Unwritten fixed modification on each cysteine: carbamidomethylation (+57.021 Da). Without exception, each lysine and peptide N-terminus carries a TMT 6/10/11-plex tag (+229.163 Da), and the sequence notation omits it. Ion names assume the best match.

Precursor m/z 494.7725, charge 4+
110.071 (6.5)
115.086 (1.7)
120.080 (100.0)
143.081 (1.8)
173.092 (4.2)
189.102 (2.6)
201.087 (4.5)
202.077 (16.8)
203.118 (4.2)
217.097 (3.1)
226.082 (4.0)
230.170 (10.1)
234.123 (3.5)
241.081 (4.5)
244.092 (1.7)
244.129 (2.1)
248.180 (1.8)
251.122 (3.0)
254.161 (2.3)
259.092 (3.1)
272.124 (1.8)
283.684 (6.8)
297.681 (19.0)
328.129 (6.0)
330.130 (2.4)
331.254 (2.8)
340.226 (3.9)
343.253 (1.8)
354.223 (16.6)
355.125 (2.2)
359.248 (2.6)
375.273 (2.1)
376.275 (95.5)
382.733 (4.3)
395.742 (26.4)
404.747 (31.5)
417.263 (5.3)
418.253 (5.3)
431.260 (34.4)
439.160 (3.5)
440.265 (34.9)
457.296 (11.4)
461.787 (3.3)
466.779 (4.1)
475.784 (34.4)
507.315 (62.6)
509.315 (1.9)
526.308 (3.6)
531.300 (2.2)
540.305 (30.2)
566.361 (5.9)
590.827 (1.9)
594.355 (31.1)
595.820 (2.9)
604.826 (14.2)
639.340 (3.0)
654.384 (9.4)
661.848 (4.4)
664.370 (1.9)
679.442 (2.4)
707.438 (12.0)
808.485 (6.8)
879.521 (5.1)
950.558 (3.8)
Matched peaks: [(376.28, "y1"), (507.32, "y2"), (254.16, "y2++"), (654.38, "y3"), (343.25, "b1"), (457.30, "b2"), (594.36, "b3"), (297.68, "b3++"), (707.44, "b4"), (354.22, "b4++"), (808.49, "b5"), (404.75, "b5++"), (879.52, "b6"), (440.27, "b6++"), (950.56, "b7"), (475.78, "b7++"), (540.31, "b8++"), (604.83, "b9++"), (661.85, "b10++"), (359.25, "y1-NH3"), (395.74, "b5-H2O++"), (431.26, "b6-H2O++"), (466.78, "b7-H2O++"), (531.30, "b8-H2O++"), (595.82, "b9-H2O++"), (566.36, "a3"), (679.44, "a4"), (115.09, "int AA-CO"), (143.08, "int AA"), (173.09, "int TA"), (201.09, "int AE"), (226.08, "int EN-H2O"), (241.08, "int EE-H2O"), (244.09, "int EN"), (244.13, "int TAA"), (259.09, "int EE"), (272.12, "int AAE"), (330.13, "int AEE"), (110.07, "Imm-H"), (120.08, "Imm-F"), (230.17, "intact tag")]
Possible identities:
#1 INHLTAAEENFMK, 99%
Molecular formula: C82[13C]8H144N20[15N]2O25S
Precursor error: +0.3 ppm
Bond coverage: 12 of 12
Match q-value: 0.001
Observed mass: 1975.061 Da
Order not shown by the fragments: none

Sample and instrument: The biological source of the sample is Chryseobacterium sp. P567. Conditions of this sample: strain: WX1; material: cells; time: 24 h; medium: doxycycline degradation medium. Digest: trypsin. Measured on Orbitrap Exploris 480 (HCD).